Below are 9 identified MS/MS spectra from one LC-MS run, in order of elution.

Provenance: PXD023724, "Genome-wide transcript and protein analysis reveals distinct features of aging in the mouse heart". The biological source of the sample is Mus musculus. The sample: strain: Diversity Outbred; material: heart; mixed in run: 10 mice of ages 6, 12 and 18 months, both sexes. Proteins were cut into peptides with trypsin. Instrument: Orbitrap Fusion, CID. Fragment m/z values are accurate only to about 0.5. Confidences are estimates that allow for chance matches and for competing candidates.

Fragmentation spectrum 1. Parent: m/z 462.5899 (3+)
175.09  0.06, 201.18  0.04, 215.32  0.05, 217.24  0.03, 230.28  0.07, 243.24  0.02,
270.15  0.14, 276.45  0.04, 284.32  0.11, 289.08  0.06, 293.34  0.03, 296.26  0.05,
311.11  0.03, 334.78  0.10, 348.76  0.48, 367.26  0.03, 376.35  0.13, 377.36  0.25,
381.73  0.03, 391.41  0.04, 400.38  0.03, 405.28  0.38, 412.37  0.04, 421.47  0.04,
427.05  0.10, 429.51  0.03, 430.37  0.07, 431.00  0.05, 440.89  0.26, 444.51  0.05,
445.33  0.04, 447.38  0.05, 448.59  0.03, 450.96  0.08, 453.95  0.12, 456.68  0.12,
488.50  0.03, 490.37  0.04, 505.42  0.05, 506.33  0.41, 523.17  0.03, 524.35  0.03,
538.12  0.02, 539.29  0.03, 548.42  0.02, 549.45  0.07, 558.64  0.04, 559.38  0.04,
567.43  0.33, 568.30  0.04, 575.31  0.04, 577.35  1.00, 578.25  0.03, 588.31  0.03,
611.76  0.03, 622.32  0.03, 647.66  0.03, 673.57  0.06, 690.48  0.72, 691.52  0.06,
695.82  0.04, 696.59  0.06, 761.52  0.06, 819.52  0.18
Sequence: [+229.1629]-LSHELAETTR
Est. probability: 0.99
Close rivals: n/a
Bonds covered: 6 of 9
Observed mass: 1384.748 Da
Identified fragments: 284.32 (b3++) | 348.76 (b4++ or y9+++) | 377.36 (y3) | 405.28 (b5++) | 412.37 (b2-H2O) | 430.37 (b2) | 440.89 (b6++) | 456.68 (prec-H2O+++) | 505.42 (b7++) | 506.33 (y4) | 549.45 (b3-H2O) | 567.43 (b3) | 568.30 (b3 13C) | 577.35 (y5) | 578.25 (y5 13C) | 690.48 (y6) | 691.52 (y6 13C) | 819.52 (y7)

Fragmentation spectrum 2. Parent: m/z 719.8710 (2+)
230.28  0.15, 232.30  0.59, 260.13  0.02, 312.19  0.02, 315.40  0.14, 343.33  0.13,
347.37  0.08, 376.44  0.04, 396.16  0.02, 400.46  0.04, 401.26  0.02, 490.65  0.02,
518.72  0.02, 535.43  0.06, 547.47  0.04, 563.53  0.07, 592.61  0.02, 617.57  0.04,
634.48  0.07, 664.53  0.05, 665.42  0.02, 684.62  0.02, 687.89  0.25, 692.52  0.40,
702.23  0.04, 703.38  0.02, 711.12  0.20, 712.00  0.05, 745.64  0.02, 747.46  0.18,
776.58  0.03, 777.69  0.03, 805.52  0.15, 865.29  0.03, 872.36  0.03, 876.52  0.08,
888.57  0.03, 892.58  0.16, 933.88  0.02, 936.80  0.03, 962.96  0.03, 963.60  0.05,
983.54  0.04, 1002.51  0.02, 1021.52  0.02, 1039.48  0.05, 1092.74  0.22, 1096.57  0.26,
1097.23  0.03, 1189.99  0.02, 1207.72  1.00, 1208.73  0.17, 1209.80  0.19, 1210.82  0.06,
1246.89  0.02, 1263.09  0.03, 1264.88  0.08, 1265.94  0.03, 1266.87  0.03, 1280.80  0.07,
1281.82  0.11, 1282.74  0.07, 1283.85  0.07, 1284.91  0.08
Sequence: [+229.1629]-LGYEISAEDGR
Est. probability: 0.99
Close rivals: n/a
Bonds covered: 10 of 10
Observed mass: 1437.727 Da
Identified fragments: 232.30 (y2) | 315.40 (a1) | 343.33 (b1) | 347.37 (y3) | 400.46 (b2) | 535.43 (a3) | 547.47 (y5) | 563.53 (b3) | 634.48 (y6) | 664.53 (a4) | 692.52 (b4) | 711.12 (prec-H2O++) | 747.46 (y7) | 805.52 (b5) | 876.52 (y8) | 892.58 (b6) | 963.60 (b7) | 1021.52 (y9-H2O) | 1092.74 (b8) | 1096.57 (y10) | 1207.72 (b9) | 1208.73 (b9 13C) | 1264.88 (b10) | 1265.94 (b10 13C)

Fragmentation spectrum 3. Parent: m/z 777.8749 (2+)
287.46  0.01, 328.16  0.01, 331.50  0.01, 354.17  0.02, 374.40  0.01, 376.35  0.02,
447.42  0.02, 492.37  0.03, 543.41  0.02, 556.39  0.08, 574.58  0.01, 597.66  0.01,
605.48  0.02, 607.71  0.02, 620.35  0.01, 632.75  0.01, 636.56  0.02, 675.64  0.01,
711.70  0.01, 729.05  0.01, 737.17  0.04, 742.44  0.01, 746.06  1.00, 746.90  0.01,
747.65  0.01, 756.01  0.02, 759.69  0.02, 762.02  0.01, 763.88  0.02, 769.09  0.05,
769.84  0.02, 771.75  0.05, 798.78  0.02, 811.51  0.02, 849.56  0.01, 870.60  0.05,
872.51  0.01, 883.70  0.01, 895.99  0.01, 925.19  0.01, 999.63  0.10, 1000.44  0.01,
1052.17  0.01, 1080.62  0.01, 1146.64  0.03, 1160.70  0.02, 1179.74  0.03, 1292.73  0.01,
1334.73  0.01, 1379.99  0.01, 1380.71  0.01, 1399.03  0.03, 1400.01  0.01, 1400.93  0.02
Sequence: [+229.1629]-TNYYVEFSM[+15.9949]R
Est. probability: 0.90
Close rivals: n/a
Bonds covered: 3 of 9
Observed mass: 1553.735 Da
Identified fragments: 556.39 (y4) | 769.09 (prec-H2O++) | 870.60 (b5) | 999.63 (b6) | 1000.44 (b6 13C) | 1146.64 (b7)

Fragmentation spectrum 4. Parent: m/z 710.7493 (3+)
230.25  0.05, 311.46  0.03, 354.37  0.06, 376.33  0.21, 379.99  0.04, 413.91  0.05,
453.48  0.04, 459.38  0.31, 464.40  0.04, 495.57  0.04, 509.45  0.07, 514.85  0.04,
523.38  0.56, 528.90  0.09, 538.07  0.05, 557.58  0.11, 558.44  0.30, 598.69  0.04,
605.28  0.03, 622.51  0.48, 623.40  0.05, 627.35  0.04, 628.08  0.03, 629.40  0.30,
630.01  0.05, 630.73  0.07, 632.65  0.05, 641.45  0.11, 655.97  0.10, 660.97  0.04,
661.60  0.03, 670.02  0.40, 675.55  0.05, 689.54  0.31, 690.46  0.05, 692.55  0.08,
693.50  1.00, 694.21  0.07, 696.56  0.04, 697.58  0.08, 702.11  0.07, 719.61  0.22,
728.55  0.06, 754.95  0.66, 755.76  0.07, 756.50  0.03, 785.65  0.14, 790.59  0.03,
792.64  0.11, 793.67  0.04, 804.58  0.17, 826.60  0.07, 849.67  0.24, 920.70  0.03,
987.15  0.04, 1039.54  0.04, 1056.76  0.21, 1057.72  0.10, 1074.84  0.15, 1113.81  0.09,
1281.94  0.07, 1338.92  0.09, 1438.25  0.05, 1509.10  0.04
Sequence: [+229.1629]-RVLVETEGPAGVAVM[+15.9949]K[+229.1629]
Est. probability: 0.99
Close rivals: n/a
Bonds covered: 13 of 15
Observed mass: 2129.226 Da
Identified fragments: 376.33 (y1) | 413.91 (b5++) | 464.40 (b6++) | 509.45 (y8++) | 523.38 (y2) | 528.90 (b7++ or y9-H2O++) | 538.07 (y9++) | 557.58 (b8++) | 598.69 (b3) | 622.51 (y3) | 623.40 (y3 13C) | 632.65 (b10-H2O++) | 641.45 (b10++) | 660.97 (b11-H2O++) | 670.02 (b11++) | 675.55 (y4-H2O) | 693.50 (y4) | 697.58 (b4) | 719.61 (b12++) | 754.95 (b13++) | 792.64 (y5) | 793.67 (y5 13C) | 804.58 (b14++) | 826.60 (b5) | 849.67 (y6) | 920.70 (y7) | 1056.76 (b7) | 1057.72 (b7 13C) | 1074.84 (y9) | 1113.81 (b8) | 1281.94 (b10) | 1338.92 (b11) | 1509.10 (b13)

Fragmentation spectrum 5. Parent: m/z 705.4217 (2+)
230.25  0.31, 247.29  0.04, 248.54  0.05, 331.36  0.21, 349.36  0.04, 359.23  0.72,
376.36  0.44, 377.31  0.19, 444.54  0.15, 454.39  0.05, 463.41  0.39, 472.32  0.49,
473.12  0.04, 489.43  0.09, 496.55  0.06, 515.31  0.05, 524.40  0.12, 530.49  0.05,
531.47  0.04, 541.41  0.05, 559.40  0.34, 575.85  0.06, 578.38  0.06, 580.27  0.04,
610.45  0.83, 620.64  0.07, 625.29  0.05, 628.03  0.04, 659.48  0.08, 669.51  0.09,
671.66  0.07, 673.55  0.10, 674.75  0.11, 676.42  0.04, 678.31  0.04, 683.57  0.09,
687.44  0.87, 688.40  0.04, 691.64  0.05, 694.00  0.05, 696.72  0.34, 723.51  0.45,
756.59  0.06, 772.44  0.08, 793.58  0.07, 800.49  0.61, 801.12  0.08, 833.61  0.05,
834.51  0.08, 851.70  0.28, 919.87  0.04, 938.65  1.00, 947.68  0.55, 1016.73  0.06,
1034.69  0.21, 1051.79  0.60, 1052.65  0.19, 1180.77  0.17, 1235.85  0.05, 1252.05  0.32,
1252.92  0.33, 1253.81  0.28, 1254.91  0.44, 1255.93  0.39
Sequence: [+229.1629]-EISQIFSK[+229.1629]
Est. probability: 0.99
Close rivals: n/a
Bonds covered: 7 of 7
Observed mass: 1408.829 Da
Identified fragments: 331.36 (a1) | 359.23 (b1) | 376.36 (y1) | 454.39 (b2-H2O) | 463.41 (y2) | 472.32 (b2) | 473.12 (b2 13C) | 541.41 (b3-H2O) | 559.40 (b3) | 610.45 (y3) | 659.48 (a4) | 669.51 (b4-H2O) | 687.44 (b4) | 688.40 (b4 13C) | 696.72 (prec-H2O++) | 723.51 (y4) | 800.49 (b5) | 833.61 (y5-H2O) | 834.51 (y5-NH3) | 851.70 (y5) | 938.65 (y6) | 947.68 (b6) | 1016.73 (b7-H2O) | 1034.69 (b7) | 1051.79 (y7) | 1052.65 (y7 13C)

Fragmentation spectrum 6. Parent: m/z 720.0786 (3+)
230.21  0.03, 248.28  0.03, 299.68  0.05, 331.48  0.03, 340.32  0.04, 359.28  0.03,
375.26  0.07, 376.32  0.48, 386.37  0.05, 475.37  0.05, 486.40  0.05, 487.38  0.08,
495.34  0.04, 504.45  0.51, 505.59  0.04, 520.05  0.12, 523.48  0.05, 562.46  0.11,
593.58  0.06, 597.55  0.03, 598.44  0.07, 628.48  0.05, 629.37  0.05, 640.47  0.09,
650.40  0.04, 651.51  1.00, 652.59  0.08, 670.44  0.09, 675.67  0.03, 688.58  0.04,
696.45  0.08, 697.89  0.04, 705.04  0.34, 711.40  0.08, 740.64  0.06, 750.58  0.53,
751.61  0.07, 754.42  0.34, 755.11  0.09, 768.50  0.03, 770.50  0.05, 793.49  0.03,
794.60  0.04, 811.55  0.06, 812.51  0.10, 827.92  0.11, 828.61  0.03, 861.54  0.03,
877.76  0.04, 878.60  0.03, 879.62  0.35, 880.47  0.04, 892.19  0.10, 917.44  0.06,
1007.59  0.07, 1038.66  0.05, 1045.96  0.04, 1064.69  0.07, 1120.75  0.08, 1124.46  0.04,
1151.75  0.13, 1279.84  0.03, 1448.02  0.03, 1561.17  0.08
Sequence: [+229.1629]-RPDITPELQEVFQK[+229.1629]
Est. probability: 0.99
Close rivals: n/a
Bonds covered: 11 of 13
Observed mass: 2157.214 Da
Identified fragments: 359.28 (y1-NH3) | 376.32 (y1) | 386.37 (b1) | 486.40 (y2-H2O) | 487.38 (y2-NH3) | 504.45 (y2) | 505.59 (y2 13C) | 520.05 (b7++) | 598.44 (b3) | 640.47 (b9++) | 651.51 (y3) | 652.59 (y3 13C) | 705.04 (b10++) | 711.40 (b4) | 750.58 (y4) | 751.61 (y4 13C) | 754.42 (b11++) | 794.60 (b5-H2O) | 812.51 (b5) | 827.92 (b12++) | 861.54 (y5-H2O) | 879.62 (y5) | 880.47 (y5 13C) | 892.19 (b13++) | 1007.59 (y6) | 1038.66 (b7) | 1120.75 (y7) | 1151.75 (b8) | 1279.84 (b9) | 1448.02 (y10) | 1561.17 (y11)

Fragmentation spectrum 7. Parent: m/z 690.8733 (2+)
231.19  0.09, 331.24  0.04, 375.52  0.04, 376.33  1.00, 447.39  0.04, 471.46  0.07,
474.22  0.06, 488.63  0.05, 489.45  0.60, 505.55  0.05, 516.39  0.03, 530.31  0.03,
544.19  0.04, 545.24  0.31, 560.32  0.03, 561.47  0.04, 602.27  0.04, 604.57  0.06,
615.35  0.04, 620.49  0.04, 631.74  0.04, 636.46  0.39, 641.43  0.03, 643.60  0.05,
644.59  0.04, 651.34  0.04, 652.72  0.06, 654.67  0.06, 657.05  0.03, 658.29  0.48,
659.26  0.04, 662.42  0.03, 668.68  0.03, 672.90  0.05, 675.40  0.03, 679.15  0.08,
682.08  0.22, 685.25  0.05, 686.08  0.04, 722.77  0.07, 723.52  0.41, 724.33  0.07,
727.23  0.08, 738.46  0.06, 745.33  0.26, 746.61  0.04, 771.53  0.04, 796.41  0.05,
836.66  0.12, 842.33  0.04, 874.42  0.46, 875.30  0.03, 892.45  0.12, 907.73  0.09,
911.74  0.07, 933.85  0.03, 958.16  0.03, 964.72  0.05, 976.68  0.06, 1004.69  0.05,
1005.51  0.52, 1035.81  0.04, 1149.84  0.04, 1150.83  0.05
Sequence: [+42.0106]-MGDQALSFLK[+229.1629]
Est. probability: 0.99
Close rivals: n/a
Bonds covered: 8 of 9
Observed mass: 1379.732 Da
Identified fragments: 231.19 (b2) | 376.33 (y1) | 471.46 (y2-H2O) | 474.22 (b4) | 489.45 (y2) | 545.24 (b5) | 636.46 (y3) | 658.29 (b6) | 659.26 (b6 13C) | 682.08 (prec-H2O++) | 723.52 (y4) | 724.33 (y4 13C) | 745.33 (b7) | 836.66 (y5) | 874.42 (b8-H2O) | 875.30 (b8-H2O 13C) | 892.45 (b8) | 907.73 (y6) | 1005.51 (b9) | 1035.81 (y7) | 1150.83 (y8)

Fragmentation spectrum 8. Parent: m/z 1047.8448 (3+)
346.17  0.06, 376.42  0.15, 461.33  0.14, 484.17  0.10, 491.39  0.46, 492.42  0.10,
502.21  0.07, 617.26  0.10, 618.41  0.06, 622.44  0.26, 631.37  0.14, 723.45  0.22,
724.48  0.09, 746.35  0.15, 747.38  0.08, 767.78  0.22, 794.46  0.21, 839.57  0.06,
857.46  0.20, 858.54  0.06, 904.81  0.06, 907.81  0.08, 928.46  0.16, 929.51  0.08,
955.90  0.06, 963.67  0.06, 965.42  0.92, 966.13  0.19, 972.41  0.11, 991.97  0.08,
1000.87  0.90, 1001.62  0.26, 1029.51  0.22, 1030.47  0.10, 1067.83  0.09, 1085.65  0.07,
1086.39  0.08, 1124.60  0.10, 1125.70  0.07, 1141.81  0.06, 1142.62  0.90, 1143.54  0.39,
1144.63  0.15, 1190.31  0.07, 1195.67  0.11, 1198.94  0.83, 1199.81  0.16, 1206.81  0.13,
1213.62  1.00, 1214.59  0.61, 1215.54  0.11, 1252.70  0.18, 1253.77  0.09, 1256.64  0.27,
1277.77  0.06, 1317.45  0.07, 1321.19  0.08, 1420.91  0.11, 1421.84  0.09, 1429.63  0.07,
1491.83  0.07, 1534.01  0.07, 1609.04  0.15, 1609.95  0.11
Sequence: [+42.0106]-SGVSEEDPEGLAPQGLPALGGAC[+57.0215]LATMDK[+229.1629]
Est. probability: 0.99
Close rivals: n/a
Bonds covered: 16 of 28
Observed mass: 3140.513 Da
Identified fragments: 376.42 (y1) | 491.39 (y2) | 492.42 (y2 13C) | 502.21 (b5) | 622.44 (y3) | 631.37 (b6) | 723.45 (y4) | 724.48 (y4 13C) | 746.35 (b7) | 747.38 (b7 13C) | 767.78 (y13++) | 794.46 (y5) | 965.42 (y17++) | 972.41 (b9) | 1000.87 (y18++) | 1029.51 (b10) | 1030.47 (b10 13C) | 1067.83 (y7) | 1085.65 (y20++) | 1124.60 (b11-H2O) | 1125.70 (b11-H2O 13C) | 1142.62 (b11) | 1143.54 (b11 13C) | 1195.67 (y9) | 1198.94 (y22++) | 1213.62 (b12) | 1214.59 (b12 13C) | 1252.70 (y10) | 1253.77 (y10 13C) | 1256.64 (y23++) | 1317.45 (b27-H2O++) | 1534.01 (y13)

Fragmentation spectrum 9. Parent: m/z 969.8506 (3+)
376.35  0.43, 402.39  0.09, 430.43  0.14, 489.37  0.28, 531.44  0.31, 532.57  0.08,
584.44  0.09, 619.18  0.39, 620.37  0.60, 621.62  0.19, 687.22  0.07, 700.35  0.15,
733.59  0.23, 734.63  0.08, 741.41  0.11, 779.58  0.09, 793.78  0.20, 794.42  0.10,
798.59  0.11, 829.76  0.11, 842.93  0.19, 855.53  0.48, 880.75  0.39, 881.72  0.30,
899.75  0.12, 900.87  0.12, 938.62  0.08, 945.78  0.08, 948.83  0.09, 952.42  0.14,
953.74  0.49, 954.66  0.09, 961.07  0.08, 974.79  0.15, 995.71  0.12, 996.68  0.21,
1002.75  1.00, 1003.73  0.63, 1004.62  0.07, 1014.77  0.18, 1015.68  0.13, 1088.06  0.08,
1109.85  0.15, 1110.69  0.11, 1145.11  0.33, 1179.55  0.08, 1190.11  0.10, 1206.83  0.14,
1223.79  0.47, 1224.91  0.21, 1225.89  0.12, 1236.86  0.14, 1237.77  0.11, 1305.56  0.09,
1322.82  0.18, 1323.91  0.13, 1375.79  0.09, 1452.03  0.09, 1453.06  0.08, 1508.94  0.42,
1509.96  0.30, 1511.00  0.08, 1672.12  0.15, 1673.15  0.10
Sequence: [+229.1629]-SITPLGGFPHYGEVNNDFIMLK[+229.1629]
Est. probability: 0.99
Close rivals: n/a
Bonds covered: 18 of 21
Observed mass: 2906.530 Da
Identified fragments: 376.35 (y1) | 402.39 (a2) | 430.43 (b2) | 489.37 (y2) | 531.44 (b3) | 532.57 (b3 13C) | 619.18 (b10++) | 620.37 (y3) | 700.35 (b11++) | 733.59 (y4) | 734.63 (y4 13C) | 741.41 (b5) | 793.78 (b13++) | 798.59 (b6) | 842.93 (b14++) | 855.53 (b7) | 880.75 (y5) | 953.74 (y14++) | 995.71 (y6) | 1002.75 (b8) | 1003.73 (b8 13C) | 1014.77 (b17++) | 1088.06 (b18++) | 1109.85 (y7) | 1110.69 (y7 13C) | 1206.83 (y8-NH3) | 1223.79 (y8) | 1224.91 (y8 13C) | 1236.86 (b10) | 1237.77 (b10 13C) | 1322.82 (y9) | 1323.91 (y9 13C) | 1452.03 (y10) | 1453.06 (y10 13C) | 1508.94 (y11) | 1509.96 (y11 13C) | 1672.12 (y12) | 1673.15 (y12 13C)